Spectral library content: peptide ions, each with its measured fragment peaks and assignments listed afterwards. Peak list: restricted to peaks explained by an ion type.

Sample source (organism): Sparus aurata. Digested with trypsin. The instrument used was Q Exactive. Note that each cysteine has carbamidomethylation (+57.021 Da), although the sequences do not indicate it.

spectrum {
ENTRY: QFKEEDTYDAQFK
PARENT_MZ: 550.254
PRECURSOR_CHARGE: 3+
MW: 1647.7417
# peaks
{120.080, 21} [F immonium]
{129.102, 40} [y1-H2O]
{130.086, 10} [y1-NH3]
{136.075, 100} [Y immonium]
{147.112, 18} [y1]
{159.076, 6} [internal-DA-CO]
{187.070, 7} [internal-DA]
{189.086, 5} [internal-DT-CO]
{199.071, 2} [internal-DT-H2O]
{200.102, 9} [internal-AQ]
{217.081, 4} [internal-DT]
{248.138, 6} [a2]
{258.122, 7} [b2-H2O]
{259.107, 3} [b2-NH3]
{276.133, 4} [b2]
{276.169, 5} [y2-H2O]
{279.096, 8} [internal-YD]
{294.180, 35} [y2]
{315.128, 14} [internal-DAQ]
{347.171, 3} [internal-AQF]
{350.134, 3} [internal-YDA]
{380.145, 3} [internal-DTY]
{380.169, 6} [b6-H2O^2+]
{386.187, 3} [y6^2+]
{386.218, 5} [b3-H2O]
{387.202, 3} [b3-NH3]
{404.226, 5} [b3]
{405.211, 11} [y3-NH3]
{422.237, 8} [y3]
{430.692, 4} [b7-H2O^2+]
{462.199, 3} [internal-DAQF]
{478.192, 3} [internal-YDAQ]
{493.275, 29} [y4]
{515.263, 2} [b4-H2O]
{516.243, 9} [b4-NH3]
{544.247, 4} [p-H2O^3+]
{569.735, 5} [b9-H2O^2+]
{591.278, 2} [y5-NH3]
{608.301, 62} [y5]
{644.299, 5} [b5-H2O]
{645.284, 10} [b5-NH3]
{759.324, 5} [b6-H2O]
{760.311, 13} [b6-NH3]
{771.362, 26} [y6]
{777.337, 3} [b6]
{860.375, 5} [b7-H2O]
{861.362, 5} [b7-NH3]
{872.411, 7} [y7]
{878.388, 2} [b7]
{987.434, 3} [y8]
{1245.528, 2} [y10]
}
Certainty: 99%

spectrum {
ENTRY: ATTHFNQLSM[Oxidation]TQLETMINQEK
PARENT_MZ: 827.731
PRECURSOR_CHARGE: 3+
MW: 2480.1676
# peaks
{256.128, 14} [b3-H2O]
{258.143, 30} [y2-H2O]
{276.154, 15} [y2]
{311.170, 19} [internal-QLS-H2O]
{329.180, 14} [internal-QLS]
{356.190, 14} [internal-NQL]
{386.202, 19} [y3-H2O]
{387.184, 16} [y3-NH3]
{400.686, 22} [b7^2+]
{404.212, 15} [y3]
{411.196, 15} [b4]
{491.740, 18} [b9-H2O^2+]
{500.744, 21} [b9^2+]
{518.254, 81} [y4]
{558.264, 24} [b5]
{631.337, 53} [y5]
{672.307, 29} [b6]
{762.377, 29} [y6]
{800.361, 71} [b7]
{863.422, 53} [y7]
{913.445, 100} [b8]
{975.442, 13} [y8-NH3]
{982.468, 48} [b17^2+]
{992.463, 39} [y8]
{1000.479, 53} [b9]
{1105.549, 47} [y9]
{1248.562, 14} [b11]
{1481.700, 22} [y12]
}
Certainty: 99%

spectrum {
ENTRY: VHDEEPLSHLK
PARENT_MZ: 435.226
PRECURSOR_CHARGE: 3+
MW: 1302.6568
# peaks
{102.055, 48} [E immonium]
{110.071, 100} [H immonium]
{129.102, 48} [y1-H2O]
{147.113, 39} [y1]
{237.134, 50} [b2]
{260.198, 26} [y2]
{338.182, 44} [internal-LSH]
{352.160, 24} [b3]
{382.134, 23} [internal-HDE]
{481.202, 26} [b4]
{484.287, 46} [y4]
{511.177, 18} [internal-HDEE]
{597.371, 27} [y5]
{610.244, 66} [b5]
{694.422, 41} [y6]
}
Certainty: 99%

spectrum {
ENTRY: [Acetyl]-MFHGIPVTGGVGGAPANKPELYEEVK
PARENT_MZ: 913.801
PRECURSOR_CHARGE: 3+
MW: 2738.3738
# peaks
{195.086, 7} [internal-HG]
{197.127, 9} [internal-PV]
{201.122, 5} [internal-VT]
{209.091, 4} [internal-PE-H2O]
{211.143, 4} [internal-IP]
{216.096, 5} [internal-TGG]
{226.117, 10} [internal-GAP]
{227.101, 8} [internal-PE]
{243.132, 4} [internal-EL]
{243.144, 6} [internal-NK]
{246.180, 10} [y2]
{257.138, 4} [internal-FH-CO]
{283.138, 11} [internal-PAN]
{285.133, 6} [internal-FH]
{297.153, 6} [internal-GAPA]
{298.174, 10} [internal-PVT]
{308.170, 11} [internal-HGI]
{315.164, 7} [internal-VTGG]
{340.185, 9} [internal-PEL]
{342.154, 10} [internal-FHG]
{411.233, 13} [internal-PANK]
{412.216, 5} [internal-PVTGG]
{430.188, 10} [a3]
{458.183, 27} [b3]
{482.737, 6} [b9-H2O^2+]
{504.262, 7} [y4]
{511.285, 9} [internal-PVTGGV]
{515.204, 100} [b4]
{598.296, 7} [b12^2+]
{600.293, 27} [a5]
{628.287, 80} [b5]
{667.325, 6} [y5]
{700.358, 5} [y12-NH3^2+]
{708.868, 25} [y12^2+]
{780.409, 8} [y6]
{796.407, 6} [a7]
{801.409, 10} [y15^2+]
{807.085, 4} [y24^3+]
{807.421, 7} [y24^3+ isotope]
{824.401, 12} [b7]
{907.451, 4} [b8-H2O]
{925.452, 10} [b8]
{958.488, 9} [y19^2+]
{988.494, 4} [y8-H2O]
{1006.503, 61} [y8]
{1039.496, 32} [b10]
{1047.548, 5} [y21-H2O^2+]
{1056.546, 69} [y21^2+]
{1113.091, 5} [y22^2+]
{1134.598, 8} [y9]
{1138.566, 8} [b11]
{1248.635, 9} [y10]
{1252.602, 9} [b13]
{1319.680, 5} [y11]
{1323.645, 23} [b14]
{1399.701, 7} [y12-NH3]
{1416.727, 50} [y12]
{1491.734, 4} [b16]
{1601.809, 17} [y15]
}
Certainty: 99%

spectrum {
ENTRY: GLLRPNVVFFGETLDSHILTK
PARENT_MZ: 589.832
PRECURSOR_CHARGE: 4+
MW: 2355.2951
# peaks
{171.112, 11} [b2]
{177.101, 10} [internal-FG-CO]
{187.071, 12} [internal-GE]
{187.143, 40} [internal-TL-CO]
{197.127, 8} [internal-TL-H2O]
{199.180, 14} [internal-LL-CO]
{205.096, 14} [internal-FG]
{212.102, 9} [internal-PN]
{215.138, 20} [internal-TL]
{227.174, 6} [internal-LL]
{230.149, 6} [y2-H2O]
{248.159, 23} [y2]
{251.149, 9} [internal-HI]
{267.148, 46} [internal-FF-CO]
{270.107, 6} [internal-GET-H2O]
{288.118, 11} [internal-GET]
{295.143, 10} [internal-FF]
{330.165, 5} [internal-TLD]
{334.138, 7} [internal-FGE]
{338.181, 6} [internal-SHI]
{340.123, 8} [internal-DSH]
{352.164, 9} [internal-FFG]
{361.243, 16} [y3]
{375.733, 20} [b7^2+]
{425.267, 5} [b8^2+]
{440.296, 10} [b4]
{453.207, 11} [internal-LDSH]
{456.315, 9} [y4-H2O]
{474.326, 7} [y4]
{505.284, 4} [y9-H2O^2+]
{514.291, 11} [y9^2+]
{569.808, 5} [y10-H2O^2+]
{598.318, 6} [y11-H2O^2+]
{607.322, 23} [y11^2+]
{651.390, 41} [b6]
{680.855, 13} [y12^2+]
{698.417, 15} [y6]
{722.463, 51} [a7]
{750.458, 100} [b7]
{754.389, 6} [y13^2+]
{813.442, 37} [y7]
{821.528, 19} [a8]
{849.527, 35} [b8]
{926.528, 18} [y8]
{968.604, 7} [a9]
{996.593, 17} [b9]
{1027.574, 25} [y9]
{1195.630, 5} [y11-H2O]
{1213.637, 29} [y11]
}
Certainty: 99%

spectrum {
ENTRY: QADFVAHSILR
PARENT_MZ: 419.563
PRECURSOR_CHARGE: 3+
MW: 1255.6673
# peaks
{88.039, 11} [D immonium]
{101.071, 9} [a1]
{110.071, 75} [H immonium]
{112.087, 3} [R-NH3 immonium]
{120.080, 100} [F immonium]
{143.117, 4} [internal-VA-CO]
{158.092, 5} [y1-NH3]
{171.112, 3} [internal-VA]
{172.107, 6} [a2]
{173.128, 4} [internal-SI-CO]
{175.118, 29} [y1]
{181.107, 5} [internal-AH-CO]
{182.092, 5} [b2-H2O]
{183.075, 15} [b2-NH3]
{187.070, 3} [internal-AD]
{201.122, 7} [internal-SI]
{209.102, 14} [internal-AH]
{219.148, 14} [internal-FV-CO]
{225.097, 4} [internal-HS]
{235.106, 29} [internal-DF-CO]
{247.143, 5} [internal-FV]
{263.101, 16} [internal-DF]
{271.175, 7} [y2-NH3]
{288.201, 10} [y2]
{297.118, 9} [b3-H2O]
{298.102, 6} [b3-NH3]
{304.186, 14} [y5-H2O^2+]
{308.170, 4} [internal-VAH]
{313.191, 41} [y5^2+]
{334.137, 3} [internal-ADF]
{339.704, 9} [y6-H2O^2+]
{348.709, 22} [y6^2+]
{362.167, 4} [internal-DFV]
{376.178, 3} [b7-H2O^2+]
{398.243, 15} [y7^2+]
{401.285, 11} [y3]
{413.557, 10} [p-H2O^3+]
{444.185, 18} [b4-H2O]
{471.777, 8} [y8^2+]
{488.317, 62} [y4]
{520.283, 3} [y9-H2O^2+]
{529.290, 7} [y9^2+]
{543.253, 12} [b5-H2O]
{607.364, 3} [y5-H2O]
{614.290, 11} [b6-H2O]
{625.375, 27} [y5]
{696.411, 34} [y6]
{795.479, 8} [y7]
}
Certainty: 99%